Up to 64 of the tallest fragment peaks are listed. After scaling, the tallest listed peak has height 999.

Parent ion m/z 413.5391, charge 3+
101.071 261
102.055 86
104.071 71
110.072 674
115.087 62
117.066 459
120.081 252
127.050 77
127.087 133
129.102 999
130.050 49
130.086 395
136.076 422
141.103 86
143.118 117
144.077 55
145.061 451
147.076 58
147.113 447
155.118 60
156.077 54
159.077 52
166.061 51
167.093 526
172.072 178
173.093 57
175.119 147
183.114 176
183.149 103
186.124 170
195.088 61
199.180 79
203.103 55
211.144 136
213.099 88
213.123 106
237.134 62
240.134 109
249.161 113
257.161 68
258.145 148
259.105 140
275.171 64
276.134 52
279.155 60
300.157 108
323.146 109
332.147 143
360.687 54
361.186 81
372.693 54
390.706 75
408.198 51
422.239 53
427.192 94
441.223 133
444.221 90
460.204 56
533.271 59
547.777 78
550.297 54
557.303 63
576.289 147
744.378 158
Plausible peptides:
1. SGNVHH[+57.0215]QFQK, 0.90
Modified residues: carbamidomethylation on H6
Formula: C53H79N19O16
Calculated mass: 1237.5952 Da
Precursor error: +0.2 ppm
Bond coverage: 9 of 9
Precursor neutral mass: 1237.595 Da
Stretches of unproven order: none
Ion assignments:
101.071 261 immonium Q
102.055 86 unassigned
104.071 71 unassigned
110.072 674 immonium H
115.087 62 unassigned
117.066 459 a2
120.081 252 immonium F
127.050 77 b2-H2O
127.087 133 unassigned
129.102 999 y1-H2O
130.050 49 unassigned
130.086 395 y1-NH3
136.076 422 unassigned
141.103 86 unassigned
143.118 117 unassigned
144.077 55 unassigned
145.061 451 b2
147.076 58 unassigned
147.113 447 y1
155.118 60 unassigned
156.077 54 unassigned
159.077 52 unassigned
166.061 51 unassigned
167.093 526 unassigned
172.072 178 unassigned
173.093 57 unassigned
175.119 147 unassigned
183.114 176 unassigned
183.149 103 unassigned
186.124 170 unassigned
195.088 61 unassigned
199.180 79 unassigned
203.103 55 unassigned
211.144 136 unassigned
213.099 88 unassigned
213.123 106 unassigned
237.134 62 unassigned
240.134 109 unassigned
249.161 113 unassigned
257.161 68 y2-H2O
258.145 148 y2-NH3
259.105 140 b3
275.171 64 y2
276.134 52 unassigned
279.155 60 unassigned
300.157 108 unassigned
323.146 109 unassigned
332.147 143 unassigned
360.687 54 unassigned
361.186 81 unassigned
372.693 54 y5++
390.706 75 unassigned
408.198 51 int GNVH
422.239 53 y3
427.192 94 unassigned
441.223 133 y6++
444.221 90 unassigned
460.204 56 int HH[+57.0215]Q
533.271 59 y4-NH3
547.777 78 y8++
550.297 54 y4
557.303 63 unassigned
576.289 147 y9++
744.378 158 y5

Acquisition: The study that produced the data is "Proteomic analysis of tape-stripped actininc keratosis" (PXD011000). Source species: Homo sapiens. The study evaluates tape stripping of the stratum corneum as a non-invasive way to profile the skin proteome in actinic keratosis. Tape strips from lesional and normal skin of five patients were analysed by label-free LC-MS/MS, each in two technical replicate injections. The sample: material: skin stratum corneum (tape strip); clinical group: normal skin. Cleavage enzyme: trypsin. Instrument: Q Exactive (fragmentation by HCD).